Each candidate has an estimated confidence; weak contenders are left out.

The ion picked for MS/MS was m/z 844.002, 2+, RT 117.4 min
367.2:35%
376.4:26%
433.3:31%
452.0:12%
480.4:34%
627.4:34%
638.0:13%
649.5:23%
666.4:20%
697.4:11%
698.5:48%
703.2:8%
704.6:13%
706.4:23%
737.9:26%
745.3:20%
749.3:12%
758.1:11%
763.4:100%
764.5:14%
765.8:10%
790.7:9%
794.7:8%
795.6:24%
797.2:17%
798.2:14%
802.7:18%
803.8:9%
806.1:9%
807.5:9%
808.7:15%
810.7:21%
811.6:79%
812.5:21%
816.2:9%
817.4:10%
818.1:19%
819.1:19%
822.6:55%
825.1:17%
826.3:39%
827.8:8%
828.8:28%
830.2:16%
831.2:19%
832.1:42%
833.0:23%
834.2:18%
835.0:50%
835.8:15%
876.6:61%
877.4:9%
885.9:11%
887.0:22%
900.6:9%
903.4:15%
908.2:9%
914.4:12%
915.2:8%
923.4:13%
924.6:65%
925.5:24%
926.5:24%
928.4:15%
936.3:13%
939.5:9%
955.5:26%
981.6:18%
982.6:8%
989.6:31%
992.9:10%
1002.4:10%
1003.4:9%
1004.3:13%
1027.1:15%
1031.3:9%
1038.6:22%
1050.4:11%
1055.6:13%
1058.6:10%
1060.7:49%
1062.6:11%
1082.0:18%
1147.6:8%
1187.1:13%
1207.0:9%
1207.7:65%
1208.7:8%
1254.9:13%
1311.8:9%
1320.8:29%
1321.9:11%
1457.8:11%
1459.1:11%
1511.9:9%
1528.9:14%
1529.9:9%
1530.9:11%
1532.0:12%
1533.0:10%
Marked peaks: y1 +K(tmt) 376.4 | y2 +G 433.3 | y4 +SE 649.5 | y5 +G 706.4 | y6 +G 763.4 | y7 +L 876.6 | y8 +I 989.6 | y9 +A 1060.7 | y10 +F 1207.7 | y11 +L 1320.8 | b1 +(tmt)-H 367.2 | b2 +L 480.4 | b3 +F 627.4 | b4 +A 698.5 | b5 +I 811.6 | b6 +L 924.6 | b7 +G 981.6 | b8 +G 1038.6 | b10 +SE 1254.9 | b11 +G 1311.8 | prec-18(2+) 835.0 | y6 iso1 764.5 | b5 iso1 812.5 | y7 iso1 877.4 | b6 iso1 925.5 | b7 iso1 982.6 | y10 iso1 1208.7 | y11 iso1 1321.9
Best candidate: (tmt)-HLFAILGGSEGK(tmt), firm
Mods: a TMT 6/10/11-plex tag on the N-terminus and a TMT 6/10/11-plex tag on K12
Molecular formula: C72[13C]8H129N17[15N]2O20
Intensity explained: 47%
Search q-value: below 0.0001
From protein: Stalled ribosome sensor GCN1 (GCN1, Q92616)
Protein's organism: Homo sapiens
Residues the ladder does not order: S9-E10

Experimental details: Taxon: Homo sapiens. The proteins were cleaved with trypsin. Mass spectrometer: Orbitrap Fusion. Fragmentation method: CID. Low-resolution MS/MS; allow 0.5 m/z on fragment masses.